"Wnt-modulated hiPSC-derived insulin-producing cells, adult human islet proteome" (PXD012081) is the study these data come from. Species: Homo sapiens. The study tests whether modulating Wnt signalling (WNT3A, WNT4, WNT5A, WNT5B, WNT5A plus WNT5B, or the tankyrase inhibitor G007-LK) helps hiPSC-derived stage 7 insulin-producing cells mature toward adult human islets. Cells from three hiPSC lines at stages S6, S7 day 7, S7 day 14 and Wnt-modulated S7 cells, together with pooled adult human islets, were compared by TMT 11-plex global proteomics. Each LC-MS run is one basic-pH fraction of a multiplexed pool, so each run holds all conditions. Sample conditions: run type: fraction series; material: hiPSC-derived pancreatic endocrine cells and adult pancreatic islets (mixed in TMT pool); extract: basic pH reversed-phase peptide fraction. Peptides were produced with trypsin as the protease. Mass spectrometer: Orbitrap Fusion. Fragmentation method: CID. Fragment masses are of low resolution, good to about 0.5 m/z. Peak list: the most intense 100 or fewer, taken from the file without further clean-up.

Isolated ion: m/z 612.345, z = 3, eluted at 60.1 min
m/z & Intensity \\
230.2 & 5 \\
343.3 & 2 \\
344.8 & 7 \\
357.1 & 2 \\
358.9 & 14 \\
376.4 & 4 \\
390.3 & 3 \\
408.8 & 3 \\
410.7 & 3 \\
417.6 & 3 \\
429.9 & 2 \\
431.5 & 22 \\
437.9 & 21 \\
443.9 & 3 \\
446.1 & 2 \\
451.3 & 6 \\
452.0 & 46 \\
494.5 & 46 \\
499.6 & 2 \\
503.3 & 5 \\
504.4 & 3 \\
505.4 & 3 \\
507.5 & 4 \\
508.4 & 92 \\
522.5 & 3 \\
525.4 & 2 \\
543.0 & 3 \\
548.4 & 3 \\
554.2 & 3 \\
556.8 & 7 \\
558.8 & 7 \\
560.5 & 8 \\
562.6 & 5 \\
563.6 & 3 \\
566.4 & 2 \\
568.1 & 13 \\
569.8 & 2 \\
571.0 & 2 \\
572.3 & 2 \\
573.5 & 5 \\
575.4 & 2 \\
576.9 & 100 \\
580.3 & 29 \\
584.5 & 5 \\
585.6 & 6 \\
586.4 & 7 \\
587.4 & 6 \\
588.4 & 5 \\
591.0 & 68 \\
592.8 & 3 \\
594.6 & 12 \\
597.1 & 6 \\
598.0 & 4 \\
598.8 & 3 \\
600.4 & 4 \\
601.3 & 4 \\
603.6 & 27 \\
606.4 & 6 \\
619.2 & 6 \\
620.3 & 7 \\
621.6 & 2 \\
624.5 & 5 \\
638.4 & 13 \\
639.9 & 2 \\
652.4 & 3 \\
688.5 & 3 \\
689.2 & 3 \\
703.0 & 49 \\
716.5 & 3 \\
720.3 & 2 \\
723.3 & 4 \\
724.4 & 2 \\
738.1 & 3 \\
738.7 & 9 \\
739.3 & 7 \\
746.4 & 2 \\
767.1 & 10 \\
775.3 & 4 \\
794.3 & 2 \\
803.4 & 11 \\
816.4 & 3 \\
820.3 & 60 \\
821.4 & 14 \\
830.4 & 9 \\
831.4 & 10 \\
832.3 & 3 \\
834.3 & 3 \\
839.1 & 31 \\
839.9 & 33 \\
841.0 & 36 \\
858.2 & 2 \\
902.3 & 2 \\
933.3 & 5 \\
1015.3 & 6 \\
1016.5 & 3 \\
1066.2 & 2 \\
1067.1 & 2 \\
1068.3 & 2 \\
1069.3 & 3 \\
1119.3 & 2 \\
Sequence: [TMT6plex]-EK[TMT6plex]WLPYEAGQR
ID confidence: 0.99
Modified residues: a TMT 6/10/11-plex tag on the N-terminus and a TMT 6/10/11-plex tag on K2 | Elemental formula: C79[13C]8H133N19[15N]2O22 | Calculated mass: 1834.0143 Da | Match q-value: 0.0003 | From protein: Desmoplakin (DSP, P15924) | Residues the ladder does not order: E1-K2, P5-Y6
Ions assigned:
m/z 508.4: b4^2+
m/z 820.3: y7
m/z 703.0: b7^2+
m/z 452.0: b3^2+
m/z 431.5: y4
m/z 358.9: b2^2+
m/z 821.4: y7 13C
m/z 638.4: b6^2+
m/z 803.4: y7-17
m/z 831.4: b10^2+
m/z 767.1: b9^2+
m/z 738.7: b8^2+
m/z 560.5: y9^2+ or y5
m/z 688.5: a2
m/z 716.5: b2